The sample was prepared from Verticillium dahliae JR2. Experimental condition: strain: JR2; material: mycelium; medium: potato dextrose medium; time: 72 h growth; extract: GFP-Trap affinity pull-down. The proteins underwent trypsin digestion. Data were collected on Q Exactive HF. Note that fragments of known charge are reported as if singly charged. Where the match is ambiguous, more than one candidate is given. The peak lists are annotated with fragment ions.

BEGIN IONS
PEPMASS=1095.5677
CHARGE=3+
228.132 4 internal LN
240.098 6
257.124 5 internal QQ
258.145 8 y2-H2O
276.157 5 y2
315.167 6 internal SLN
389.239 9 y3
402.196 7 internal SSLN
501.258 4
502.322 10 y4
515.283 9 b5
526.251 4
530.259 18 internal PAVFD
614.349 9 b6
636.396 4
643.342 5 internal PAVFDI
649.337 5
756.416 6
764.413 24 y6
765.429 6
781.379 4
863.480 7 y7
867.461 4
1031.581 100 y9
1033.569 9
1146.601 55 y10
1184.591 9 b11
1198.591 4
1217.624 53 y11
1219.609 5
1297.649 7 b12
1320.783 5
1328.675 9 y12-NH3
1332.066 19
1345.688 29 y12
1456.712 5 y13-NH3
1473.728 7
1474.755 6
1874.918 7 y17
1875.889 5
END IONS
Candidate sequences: {"LSSLNVEGQQQLLSSNLQQADPAVFDIIEK": "90%"}
Monoisotopic mass: 3283.6936 Da
Backbone bonds with an ion: 14 of 29
Residues the ladder does not order: L1-N5, E7-Q11, S14-Q18, P22-A23, F25-D26, E29-K30